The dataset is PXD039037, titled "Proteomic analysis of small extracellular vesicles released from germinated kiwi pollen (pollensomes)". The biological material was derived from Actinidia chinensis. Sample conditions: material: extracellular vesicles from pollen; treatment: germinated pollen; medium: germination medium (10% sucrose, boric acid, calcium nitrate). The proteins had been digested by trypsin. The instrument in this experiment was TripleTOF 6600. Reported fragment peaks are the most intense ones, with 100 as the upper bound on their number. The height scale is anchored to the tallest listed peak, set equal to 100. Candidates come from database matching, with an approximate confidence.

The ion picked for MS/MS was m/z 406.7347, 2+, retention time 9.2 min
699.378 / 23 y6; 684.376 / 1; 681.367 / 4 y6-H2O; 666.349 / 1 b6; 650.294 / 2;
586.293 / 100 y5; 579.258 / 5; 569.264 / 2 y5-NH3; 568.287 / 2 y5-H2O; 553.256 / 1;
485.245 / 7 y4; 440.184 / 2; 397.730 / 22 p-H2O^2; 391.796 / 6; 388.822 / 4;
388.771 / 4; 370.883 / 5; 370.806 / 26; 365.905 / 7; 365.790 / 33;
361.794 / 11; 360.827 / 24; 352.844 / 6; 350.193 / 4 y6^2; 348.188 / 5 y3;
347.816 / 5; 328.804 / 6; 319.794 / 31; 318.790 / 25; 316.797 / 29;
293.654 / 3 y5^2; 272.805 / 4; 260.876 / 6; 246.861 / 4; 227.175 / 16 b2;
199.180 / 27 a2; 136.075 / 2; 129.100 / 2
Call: ILTHNSK
Estimated confidence: 0.98
Mods: none
Elemental formula: C35H61N11O11
Monoisotopic mass: 811.4552 Da
Explained intensity: 46%
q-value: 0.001
Measured neutral mass: 811.455 Da